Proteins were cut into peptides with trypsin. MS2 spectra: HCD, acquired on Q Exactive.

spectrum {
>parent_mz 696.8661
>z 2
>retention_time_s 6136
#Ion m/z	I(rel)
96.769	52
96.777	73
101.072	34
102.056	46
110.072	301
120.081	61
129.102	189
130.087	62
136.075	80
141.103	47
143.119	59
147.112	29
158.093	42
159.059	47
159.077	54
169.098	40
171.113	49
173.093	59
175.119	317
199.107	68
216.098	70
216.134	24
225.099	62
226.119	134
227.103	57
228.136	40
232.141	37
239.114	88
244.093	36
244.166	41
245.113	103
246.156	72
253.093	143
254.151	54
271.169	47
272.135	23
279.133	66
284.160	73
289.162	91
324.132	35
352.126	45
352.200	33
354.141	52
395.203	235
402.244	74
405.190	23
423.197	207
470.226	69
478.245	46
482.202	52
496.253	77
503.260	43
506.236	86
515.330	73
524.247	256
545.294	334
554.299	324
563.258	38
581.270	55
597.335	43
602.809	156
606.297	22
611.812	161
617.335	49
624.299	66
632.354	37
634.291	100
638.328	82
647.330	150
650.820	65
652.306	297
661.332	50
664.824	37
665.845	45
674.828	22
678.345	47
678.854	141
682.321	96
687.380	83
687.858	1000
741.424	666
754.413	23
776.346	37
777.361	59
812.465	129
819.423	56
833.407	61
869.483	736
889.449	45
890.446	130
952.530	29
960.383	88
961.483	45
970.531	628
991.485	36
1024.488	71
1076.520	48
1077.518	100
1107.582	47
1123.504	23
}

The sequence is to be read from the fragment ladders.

Given a precursor m/z of 696.8661 and a charge of 2+, the neutral mass equals 1391.718 Da.

From a start of water plus a proton (19.018), the y ions read from the C-terminal end:
y1 175.119: +156.101 = R
y2 232.141: +57.022 = G
y3 289.162: +57.021 = G
y4 402.244: +113.082 = L/I
y5 515.330: +113.086 = L/I
y7 741.424: +226.094 = a gap that could be E + P
y8 812.465: +71.041 = A
y9 869.483: +57.018 = G
y10 970.531: +101.048 = T
y11 1107.582: +137.051 = H
Step from the last y ion to MH+: 285.14 = a gap that could be E + R, or V + W

b series read N-terminus first; origin at a proton (1.007):
b2 171.113: +170.106 = a gap that could be A + V, or G + L/I
b4 423.197: +252.084 = a gap that could be D + H
b5 524.247: +101.050 = T
b6 581.270: +57.023 = G
b7 652.306: +71.036 = A
b? 991.485: +339.179 = unidentified residues

b 171.113 plus y 1107.582 differs from the neutral mass plus two protons by 115.04 = D

From these steps alone: [170.106]DHTGA[226.094]LLGGR. I and L are not distinguished.

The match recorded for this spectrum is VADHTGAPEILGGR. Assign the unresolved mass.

170.106 = VA (calculated 170.106)
226.094 = PE (calculated 226.095)
Calculated mass 1391.716 Da; observed 1391.718 Da.

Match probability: 99%
Peak annotations:
- p-H2O++, 687.858
- y9, 869.483
- y7, 741.424
- y10, 970.531
- y11-H2O++, 545.294
- y11++, 554.299
- y1, 175.119
- H immonium, 110.072
- b7, 652.306
- b5, 524.247
- a4, 395.203
- b4, 423.197
- y12++, 611.812
- y12-H2O++, 602.809
- y13++, 647.330
- internal DH, 253.093
- internal GAP, 226.119
- y8, 812.465
- b7-H2O, 634.291
- y3, 289.162
- internal HT, 239.114
- b5-H2O, 506.236
- y13-H2O++, 638.328
- a5, 496.253
- y4, 402.244
- y5, 515.330
- internal PE-CO, 199.107
- internal DH-CO, 225.099
- a2, 143.119
- internal PE, 227.103
- b6, 581.270
- internal TG, 159.077
- internal DHT, 354.141
- b2, 171.113
- y11, 1107.582
- internal AP-CO, 141.103
- E immonium, 102.056
- y1-NH3, 158.093
- internal LGG, 228.136
- internal AP, 169.098
- b6-H2O, 563.258
- y2, 232.141
- b10, 991.485
- internal ADH, 324.132
- y10-H2O, 952.530
- b4-H2O, 405.190
- y3-NH3, 272.135